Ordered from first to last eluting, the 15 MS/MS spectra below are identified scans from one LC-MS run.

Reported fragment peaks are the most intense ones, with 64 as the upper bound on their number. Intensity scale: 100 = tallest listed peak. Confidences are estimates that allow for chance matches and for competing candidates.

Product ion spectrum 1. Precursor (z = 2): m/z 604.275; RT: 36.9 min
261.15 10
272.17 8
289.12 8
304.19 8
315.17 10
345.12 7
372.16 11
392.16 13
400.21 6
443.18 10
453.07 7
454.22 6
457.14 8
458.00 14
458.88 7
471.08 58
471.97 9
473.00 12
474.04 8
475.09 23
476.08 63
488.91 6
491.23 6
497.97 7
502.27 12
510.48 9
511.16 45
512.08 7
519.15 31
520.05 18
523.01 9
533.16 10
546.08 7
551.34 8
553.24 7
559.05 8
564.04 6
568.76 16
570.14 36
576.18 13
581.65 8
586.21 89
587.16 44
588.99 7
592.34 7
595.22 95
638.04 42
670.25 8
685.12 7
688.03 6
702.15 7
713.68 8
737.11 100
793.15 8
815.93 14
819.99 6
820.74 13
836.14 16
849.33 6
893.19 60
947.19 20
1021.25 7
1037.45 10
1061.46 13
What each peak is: 261.15 (y2 +NK); 392.16 (y3 +M); 523.01 (y4 +M); 638.04 (y5 +D); 737.11 (y6 +V); 836.14 (y7 +V); 893.19 (y8 +G); 1021.25 (y9 +Q); 511.16 (y9++); 315.17 (b3 +DAQ); 372.16 (b4 +G); 471.08 (b5 +V); 570.14 (b6 +V); 685.12 (b7 +D); 947.19 (b9 +MM); 453.07 (b5-H2O); 553.24 (b6-NH3); 595.22 (p-H2O++); 471.97 (b5 isotope)
Match: DAQGVVDMMNK
Certainty: almost certain

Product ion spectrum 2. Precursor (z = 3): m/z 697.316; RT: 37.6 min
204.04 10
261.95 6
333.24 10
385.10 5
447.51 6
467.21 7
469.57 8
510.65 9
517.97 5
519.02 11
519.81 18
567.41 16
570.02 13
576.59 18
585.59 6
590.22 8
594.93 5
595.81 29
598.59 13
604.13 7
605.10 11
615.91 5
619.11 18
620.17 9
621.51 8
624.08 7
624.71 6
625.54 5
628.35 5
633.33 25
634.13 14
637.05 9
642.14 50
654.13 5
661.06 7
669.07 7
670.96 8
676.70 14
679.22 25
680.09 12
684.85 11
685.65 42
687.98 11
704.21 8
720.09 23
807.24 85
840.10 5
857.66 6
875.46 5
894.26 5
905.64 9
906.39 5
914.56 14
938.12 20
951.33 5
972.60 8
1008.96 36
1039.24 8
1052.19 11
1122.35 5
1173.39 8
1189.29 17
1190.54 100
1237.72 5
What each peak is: 261.95 (y2 +DK); 605.10 (y5 +DDI); 720.09 (y6 +D); 807.24 (y7 +S); 938.12 (y8 +M); 469.57 (y8++); 1052.19 (y9 +N); 570.02 (y10++ +S); 598.59 (y11++ +G); 684.85 (y13++ +TA); 894.26 (b8); 447.51 (b8++); 951.33 (b9 +G); 519.81 (b10++ +S); 576.59 (b11++ +N); 642.14 (b12++ +M); 685.65 (b13++ +S); 914.56 (b17++); 704.21 (b6-H2O); 467.21 (b9-H2O++); 510.65 (b10-H2O++); 633.33 (b12-H2O++); 676.70 (b13-H2O++); 905.64 (b17-H2O++); 972.60 (b18++ or y18-NH3++)
Match: EQHITITAGSNMSDDDIDK
Certainty: almost certain

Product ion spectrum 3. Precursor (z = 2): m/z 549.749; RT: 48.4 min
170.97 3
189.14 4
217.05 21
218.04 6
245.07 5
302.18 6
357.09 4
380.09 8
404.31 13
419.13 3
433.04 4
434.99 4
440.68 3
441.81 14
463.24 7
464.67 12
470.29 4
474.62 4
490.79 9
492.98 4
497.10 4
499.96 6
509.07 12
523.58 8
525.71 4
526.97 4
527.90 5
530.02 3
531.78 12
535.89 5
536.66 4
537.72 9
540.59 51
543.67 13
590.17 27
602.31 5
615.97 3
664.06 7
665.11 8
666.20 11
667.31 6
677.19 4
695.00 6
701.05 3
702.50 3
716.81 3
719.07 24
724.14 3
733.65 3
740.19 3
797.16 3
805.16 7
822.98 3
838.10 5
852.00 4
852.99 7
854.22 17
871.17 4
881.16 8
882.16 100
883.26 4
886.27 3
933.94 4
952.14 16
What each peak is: 404.31 (y3 +WAK); 590.17 (y4 +W); 719.07 (y5 +E); 882.16 (y6 +Y); 441.81 (y6++); 217.05 (b2 +TD); 380.09 (b3 +Y); 509.07 (b4 +E); 695.00 (b5 +W); 881.16 (b6 +W); 952.14 (b7 +A); 677.19 (b5-H2O); 540.59 (p-H2O++); 883.26 (y6 isotope)
Match: TDYEWWAK
Certainty: almost certain

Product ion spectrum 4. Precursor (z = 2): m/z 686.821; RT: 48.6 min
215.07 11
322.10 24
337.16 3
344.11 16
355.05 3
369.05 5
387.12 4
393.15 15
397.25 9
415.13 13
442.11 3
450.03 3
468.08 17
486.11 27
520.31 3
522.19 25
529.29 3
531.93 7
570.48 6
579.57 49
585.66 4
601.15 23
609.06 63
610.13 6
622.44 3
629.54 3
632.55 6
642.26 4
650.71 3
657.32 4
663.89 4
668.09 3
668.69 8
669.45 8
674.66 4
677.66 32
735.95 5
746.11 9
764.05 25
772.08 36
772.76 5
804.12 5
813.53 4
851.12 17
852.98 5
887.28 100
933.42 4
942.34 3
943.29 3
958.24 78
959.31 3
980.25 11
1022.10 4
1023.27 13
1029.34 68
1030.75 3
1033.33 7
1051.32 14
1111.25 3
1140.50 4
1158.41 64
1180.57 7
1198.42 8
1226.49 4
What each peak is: 322.10 (y2 +FR); 393.15 (y3 +A); 522.19 (y4 +E); 609.06 (y5 +S); 772.08 (y6 +Y); 887.28 (y7 +D); 958.24 (y8 +A); 1029.34 (y9 +A); 1158.41 (y10 +E); 579.57 (y10++); 215.07 (b2 +TL); 344.11 (b3 +E); 415.13 (b4 +A); 486.11 (b5 +A); 601.15 (b6 +D); 851.12 (b8 +YS); 980.25 (b9 +E); 1051.32 (b10 +A); 1198.42 (b11 +F); 1140.50 (y10-H2O); 468.08 (b5-H2O); 1033.33 (b10-H2O); 387.12 (a4); 677.66 (p-H2O++); 610.13 (y5 isotope); 959.31 (y8 isotope)
Match: TLEAADYSEAFR
Certainty: almost certain

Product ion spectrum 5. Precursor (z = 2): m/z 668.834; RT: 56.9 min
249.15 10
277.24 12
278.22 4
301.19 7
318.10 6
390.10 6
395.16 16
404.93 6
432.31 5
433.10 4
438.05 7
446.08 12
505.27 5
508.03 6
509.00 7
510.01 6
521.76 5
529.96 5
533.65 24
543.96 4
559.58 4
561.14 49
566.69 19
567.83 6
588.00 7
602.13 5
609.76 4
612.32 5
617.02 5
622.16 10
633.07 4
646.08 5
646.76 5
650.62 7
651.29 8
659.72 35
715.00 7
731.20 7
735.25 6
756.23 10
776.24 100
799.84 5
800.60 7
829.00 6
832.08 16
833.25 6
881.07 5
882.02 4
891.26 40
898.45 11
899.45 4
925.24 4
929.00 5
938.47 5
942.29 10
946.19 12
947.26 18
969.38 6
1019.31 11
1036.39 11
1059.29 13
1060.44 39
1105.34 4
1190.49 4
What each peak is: 395.16 (y3 +YGR); 508.03 (y4 +I); 622.16 (y5 +N); 776.24 (y7 +PG); 891.26 (y8 +D); 1019.31 (y9 +Q); 566.69 (y10++ +L); 318.10 (b3 +FGL); 446.08 (b4 +Q); 561.14 (b5 +D); 942.29 (b9); 1105.34 (b10 +Y); 925.24 (b9-NH3); 659.72 (p-H2O++)
Match: FGLQDPGNIYGR
Certainty: almost certain

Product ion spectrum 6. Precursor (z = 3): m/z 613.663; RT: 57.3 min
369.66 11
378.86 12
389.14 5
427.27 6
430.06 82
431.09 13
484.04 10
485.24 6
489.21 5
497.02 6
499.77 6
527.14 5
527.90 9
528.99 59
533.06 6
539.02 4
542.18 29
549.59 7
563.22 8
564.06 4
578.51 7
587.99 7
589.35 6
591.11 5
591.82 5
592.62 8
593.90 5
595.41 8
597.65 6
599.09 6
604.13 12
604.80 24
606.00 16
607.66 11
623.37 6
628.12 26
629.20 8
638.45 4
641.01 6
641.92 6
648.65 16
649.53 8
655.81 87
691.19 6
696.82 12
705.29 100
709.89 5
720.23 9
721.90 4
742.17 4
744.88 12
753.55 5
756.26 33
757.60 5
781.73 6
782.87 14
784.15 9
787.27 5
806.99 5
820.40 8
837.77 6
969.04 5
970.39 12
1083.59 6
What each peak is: 430.06 (y4); 528.99 (y5 +V); 628.12 (y6 +V); 756.26 (y7 +Q); 378.86 (y7++); 592.62 (y11++); 781.73 (y14++ +HLE); 527.14 (b4); 784.15 (b6 +EQ); 970.39 (b8 +EG); 542.18 (b9++ +I); 655.81 (b11++ +QV); 705.29 (b12++ +V); 744.88 (b13-H2O++); 696.82 (b12-NH3++ or b12-H2O++); 607.66 (p-H2O+++); 431.09 (y4 isotope); 629.20 (y6 isotope)
Match: LYHLEQEGIQVVPSAR
Certainty: almost certain

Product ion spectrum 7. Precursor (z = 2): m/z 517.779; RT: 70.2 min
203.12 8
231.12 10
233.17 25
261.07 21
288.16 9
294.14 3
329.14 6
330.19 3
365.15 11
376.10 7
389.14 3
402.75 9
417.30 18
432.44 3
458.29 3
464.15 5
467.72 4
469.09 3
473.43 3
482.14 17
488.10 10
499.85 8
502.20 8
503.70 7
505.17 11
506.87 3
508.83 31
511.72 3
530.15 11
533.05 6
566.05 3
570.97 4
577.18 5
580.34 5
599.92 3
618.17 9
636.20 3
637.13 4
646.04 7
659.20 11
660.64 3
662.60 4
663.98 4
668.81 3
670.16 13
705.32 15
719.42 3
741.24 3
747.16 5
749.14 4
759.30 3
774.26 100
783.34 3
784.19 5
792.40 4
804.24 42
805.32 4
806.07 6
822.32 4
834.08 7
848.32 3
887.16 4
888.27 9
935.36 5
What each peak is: 288.16 (y2 +LR); 417.30 (y3 +E); 530.15 (y4 +L); 659.20 (y5 +E); 774.26 (y6 +D); 261.07 (b2 +FL); 376.10 (b3 +D); 505.17 (b4 +E); 618.17 (b5 +L); 747.16 (b6 +E); 233.17 (a2); 508.83 (p-H2O++)
Match: FLDELELR
Certainty: almost certain

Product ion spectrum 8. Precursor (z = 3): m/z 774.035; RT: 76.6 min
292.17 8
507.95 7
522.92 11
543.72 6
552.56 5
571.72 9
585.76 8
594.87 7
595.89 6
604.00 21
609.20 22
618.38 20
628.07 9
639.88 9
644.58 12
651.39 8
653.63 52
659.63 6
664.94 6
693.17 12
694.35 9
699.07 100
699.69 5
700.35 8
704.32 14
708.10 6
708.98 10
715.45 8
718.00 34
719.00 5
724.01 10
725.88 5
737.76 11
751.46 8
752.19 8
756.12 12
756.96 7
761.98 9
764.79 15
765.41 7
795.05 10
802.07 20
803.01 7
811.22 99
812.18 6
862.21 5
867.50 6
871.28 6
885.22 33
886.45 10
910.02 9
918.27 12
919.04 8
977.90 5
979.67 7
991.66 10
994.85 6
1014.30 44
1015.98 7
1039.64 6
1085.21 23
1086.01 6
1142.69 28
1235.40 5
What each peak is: 699.07 (y5); 885.22 (y7 +DA); 1014.30 (y8 +E); 1085.21 (y9 +A); 724.01 (b7); 1235.40 (b12); 618.38 (b12++); 653.63 (b13++ +A); 718.00 (b14++ +E); 811.22 (b16++ +DA); 910.02 (b18++ +PT); 991.66 (b19++ +Y); 752.19 (y6-H2O); 552.56 (b11-H2O++); 609.20 (b12-H2O++); 644.58 (b13-H2O++); 802.07 (b16-H2O++)
Match: GEMVAHVPVDSLAEDAPTYYR
Certainty: highly likely

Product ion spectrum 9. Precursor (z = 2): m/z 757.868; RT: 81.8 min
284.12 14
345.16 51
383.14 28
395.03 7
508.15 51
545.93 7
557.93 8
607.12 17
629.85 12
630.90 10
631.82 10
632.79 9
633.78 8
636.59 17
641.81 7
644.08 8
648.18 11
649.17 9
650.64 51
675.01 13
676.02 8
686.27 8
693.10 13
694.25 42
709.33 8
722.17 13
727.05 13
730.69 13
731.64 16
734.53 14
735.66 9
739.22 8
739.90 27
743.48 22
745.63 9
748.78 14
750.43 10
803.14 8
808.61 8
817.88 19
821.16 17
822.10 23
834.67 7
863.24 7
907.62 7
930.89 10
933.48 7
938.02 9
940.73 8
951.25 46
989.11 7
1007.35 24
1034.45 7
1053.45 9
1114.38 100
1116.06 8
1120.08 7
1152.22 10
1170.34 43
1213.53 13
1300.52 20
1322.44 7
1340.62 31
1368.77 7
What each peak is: 345.16 (y3 +GIR); 508.15 (y4 +Y); 694.25 (y5 +W); 822.10 (y6 +Q); 951.25 (y7 +E); 1114.38 (y8 +Y); 557.93 (y8++); 1213.53 (y9 +V); 607.12 (y9++); 1300.52 (y10 +S); 650.64 (y10++); 693.10 (b6); 821.16 (b7 +Q); 1007.35 (b8 +W); 1170.34 (b9 +Y); 1340.62 (b11 +GI); 933.48 (y7-H2O); 641.81 (y10-H2O++); 284.12 (b3-H2O); 383.14 (b4-H2O); 545.93 (b5-H2O); 803.14 (b7-H2O); 989.11 (b8-H2O); 1152.22 (b9-H2O); 1322.44 (b11-H2O); 748.78 (p-H2O++)
Match: DVSVYEQWYGIR
Certainty: almost certain

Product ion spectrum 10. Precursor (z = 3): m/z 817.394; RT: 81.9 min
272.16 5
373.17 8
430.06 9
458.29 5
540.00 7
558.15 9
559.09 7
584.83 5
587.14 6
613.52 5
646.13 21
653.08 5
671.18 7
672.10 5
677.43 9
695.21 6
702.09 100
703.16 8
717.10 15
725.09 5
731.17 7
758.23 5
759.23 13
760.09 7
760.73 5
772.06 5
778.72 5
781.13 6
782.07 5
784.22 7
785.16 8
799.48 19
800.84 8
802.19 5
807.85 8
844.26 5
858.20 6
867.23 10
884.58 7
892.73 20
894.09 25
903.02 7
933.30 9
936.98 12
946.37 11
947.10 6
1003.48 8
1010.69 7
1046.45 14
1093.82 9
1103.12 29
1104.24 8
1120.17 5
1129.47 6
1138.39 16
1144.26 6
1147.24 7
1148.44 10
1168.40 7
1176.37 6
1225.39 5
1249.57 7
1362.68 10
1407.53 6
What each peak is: 430.06 (y4); 646.13 (y6 +SE); 717.10 (y7 +A); 933.30 (y9 +DT); 1003.48 (y19++); 702.09 (y20+++ +V); 558.15 (b5); 758.23 (b7 +SI); 1168.40 (b11); 584.83 (b11++); 677.43 (b13++ +AD); 759.23 (b14++ +Y); 867.23 (b16++ +DT); 946.37 (b18++ +AS); 1010.69 (b19++ +E); 1046.45 (b20++ +A); 1103.12 (b21++ +L); 1138.39 (b22++ +A); 802.19 (y15-H2O++); 858.20 (b16-H2O++); 1093.82 (b21-H2O++)
Match: DETVISIAHTTADYDTASEALAR
Certainty: almost certain

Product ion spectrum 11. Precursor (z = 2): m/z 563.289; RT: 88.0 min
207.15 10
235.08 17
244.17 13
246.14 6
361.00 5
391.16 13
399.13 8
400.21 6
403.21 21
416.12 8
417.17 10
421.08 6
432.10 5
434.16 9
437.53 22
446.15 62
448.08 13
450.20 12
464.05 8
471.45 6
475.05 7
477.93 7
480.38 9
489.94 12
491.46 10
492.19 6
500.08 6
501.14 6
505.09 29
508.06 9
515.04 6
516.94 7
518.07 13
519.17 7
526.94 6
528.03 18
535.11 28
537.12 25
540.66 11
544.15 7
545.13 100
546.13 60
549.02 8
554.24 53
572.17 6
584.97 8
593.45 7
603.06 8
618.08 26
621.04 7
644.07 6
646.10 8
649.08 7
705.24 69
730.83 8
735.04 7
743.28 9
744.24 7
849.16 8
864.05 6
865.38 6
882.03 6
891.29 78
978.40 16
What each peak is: 244.17 (y2 +PK); 391.16 (y3 +F); 505.09 (y4 +N); 618.08 (y5 +I); 705.24 (y6 +S); 891.29 (y7 +W); 446.15 (y7++); 978.40 (y8 +S); 235.08 (b2 +FS); 421.08 (b3 +W); 508.06 (b4 +S); 621.04 (b5 +I); 735.04 (b6 +N); 403.21 (b3-H2O); 603.06 (b5-H2O); 865.38 (b7-NH3); 207.15 (a2); 489.94 (y8++ or b4-H2O); 554.24 (p-H2O++)
Match: FSWSINFPK
Certainty: almost certain

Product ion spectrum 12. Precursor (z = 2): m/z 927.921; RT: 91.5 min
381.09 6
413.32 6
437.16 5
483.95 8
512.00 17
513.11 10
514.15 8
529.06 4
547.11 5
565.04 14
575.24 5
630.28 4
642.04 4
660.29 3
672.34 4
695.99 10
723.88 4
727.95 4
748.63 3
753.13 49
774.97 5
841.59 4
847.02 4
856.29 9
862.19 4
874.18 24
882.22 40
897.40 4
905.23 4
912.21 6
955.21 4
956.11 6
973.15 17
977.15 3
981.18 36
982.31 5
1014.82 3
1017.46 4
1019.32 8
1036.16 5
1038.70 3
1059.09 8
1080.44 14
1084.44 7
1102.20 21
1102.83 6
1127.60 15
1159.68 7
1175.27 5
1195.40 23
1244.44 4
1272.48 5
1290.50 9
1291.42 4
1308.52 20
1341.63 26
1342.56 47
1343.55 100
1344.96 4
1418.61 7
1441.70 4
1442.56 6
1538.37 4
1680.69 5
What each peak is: 437.16 (y3 +FDR); 565.04 (y4 +Q); 695.99 (y5 +M); 753.13 (y6 +G); 882.22 (y7 +E); 981.18 (y8 +V); 1080.44 (y9 +V); 1195.40 (y10 +D); 1308.52 (y11 +L); 660.29 (b6); 774.97 (b7 +D); 874.18 (b8 +V); 973.15 (b9 +V); 1102.20 (b10 +E); 1418.61 (b13 +GMQ); 1680.69 (b15 +FD); 529.06 (b5-H2O); 642.04 (b6-H2O); 856.29 (b8-H2O); 955.21 (b9-H2O); 956.11 (b9-NH3); 1084.44 (b10-H2O); 1272.48 (b12-H2O); 1290.50 (b12 or y11-H2O); 982.31 (y8 isotope)
Match: GMQTELDVVEGMQFDR
Certainty: almost certain

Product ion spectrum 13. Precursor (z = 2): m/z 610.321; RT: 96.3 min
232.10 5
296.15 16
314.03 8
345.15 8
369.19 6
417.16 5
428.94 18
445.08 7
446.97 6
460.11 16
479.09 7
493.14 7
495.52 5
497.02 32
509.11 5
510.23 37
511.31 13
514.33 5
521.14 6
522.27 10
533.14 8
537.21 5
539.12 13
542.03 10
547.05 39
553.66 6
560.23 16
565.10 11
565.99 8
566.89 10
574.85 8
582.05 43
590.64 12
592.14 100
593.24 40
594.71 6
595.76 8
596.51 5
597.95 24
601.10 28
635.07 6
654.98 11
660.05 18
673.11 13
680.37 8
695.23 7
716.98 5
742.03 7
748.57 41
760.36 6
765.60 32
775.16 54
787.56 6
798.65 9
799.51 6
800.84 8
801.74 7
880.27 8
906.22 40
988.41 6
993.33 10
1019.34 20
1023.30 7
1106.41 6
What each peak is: 345.15 (y3 +LGR); 460.11 (y4 +D); 547.05 (y5 +S); 660.05 (y6 +L); 775.16 (y7 +D); 906.22 (y8 +M); 1019.34 (y9 +I); 510.23 (y9++); 1106.41 (y10 +S); 553.66 (y10++); 314.03 (b3 +LSI); 445.08 (b4 +M); 673.11 (b6 +DL); 988.41 (b9 +SDL); 542.03 (b5-H2O); 417.16 (a4); 601.10 (p-H2O++)
Match: LSIMDLSDLGR
Certainty: almost certain

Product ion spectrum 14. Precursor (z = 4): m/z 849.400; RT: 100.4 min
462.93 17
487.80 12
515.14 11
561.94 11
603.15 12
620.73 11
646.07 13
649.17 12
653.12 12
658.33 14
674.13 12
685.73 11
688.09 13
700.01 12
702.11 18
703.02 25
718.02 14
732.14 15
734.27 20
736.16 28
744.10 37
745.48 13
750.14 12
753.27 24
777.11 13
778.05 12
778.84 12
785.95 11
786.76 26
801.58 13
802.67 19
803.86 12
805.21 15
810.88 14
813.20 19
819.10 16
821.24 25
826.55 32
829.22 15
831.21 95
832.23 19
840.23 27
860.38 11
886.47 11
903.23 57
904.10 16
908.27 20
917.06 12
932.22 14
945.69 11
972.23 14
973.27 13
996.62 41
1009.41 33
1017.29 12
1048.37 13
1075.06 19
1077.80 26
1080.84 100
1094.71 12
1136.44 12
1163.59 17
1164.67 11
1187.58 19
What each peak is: 903.23 (y17++); 996.62 (y19++ +SV); 1080.84 (y28+++); 620.73 (b10++); 945.69 (b16++); 1009.41 (b17++ +Q)
Match: GPPC(nem)YFAHELYSVSNVQYDSHGATADISLK
Certainty: highly likely

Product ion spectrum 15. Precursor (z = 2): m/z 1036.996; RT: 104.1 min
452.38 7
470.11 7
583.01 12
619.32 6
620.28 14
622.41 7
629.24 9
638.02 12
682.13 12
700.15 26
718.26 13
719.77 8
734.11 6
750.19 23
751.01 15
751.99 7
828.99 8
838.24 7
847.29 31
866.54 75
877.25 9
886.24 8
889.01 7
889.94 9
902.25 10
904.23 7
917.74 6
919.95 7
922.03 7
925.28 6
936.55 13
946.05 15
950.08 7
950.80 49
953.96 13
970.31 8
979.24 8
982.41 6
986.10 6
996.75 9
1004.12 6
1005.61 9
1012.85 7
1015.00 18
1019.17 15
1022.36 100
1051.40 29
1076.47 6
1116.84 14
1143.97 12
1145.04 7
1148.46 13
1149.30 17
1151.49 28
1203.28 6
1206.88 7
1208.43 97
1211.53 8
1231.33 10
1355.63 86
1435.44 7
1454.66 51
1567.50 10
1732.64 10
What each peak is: 838.24 (y7); 925.28 (y8 +S); 1022.36 (y9 +P); 1151.49 (y10 +E); 1208.43 (y11 +G); 1355.63 (y12 +F); 1454.66 (y13 +V); 619.32 (b6); 718.26 (b7 +V); 1051.40 (b10 +FGE); 1148.46 (b11 +P); 620.28 (y5-H2O); 700.15 (b7-H2O); 847.29 (b8-H2O); 904.23 (b9-H2O)
Match: EAMSSIVFGEPSSLTDQFK
Certainty: almost certain

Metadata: The protease here was trypsin. Data were collected with CID fragmentation on Orbitrap Fusion Lumos. Fragments were measured at unit resolution, so match them within 0.5 m/z.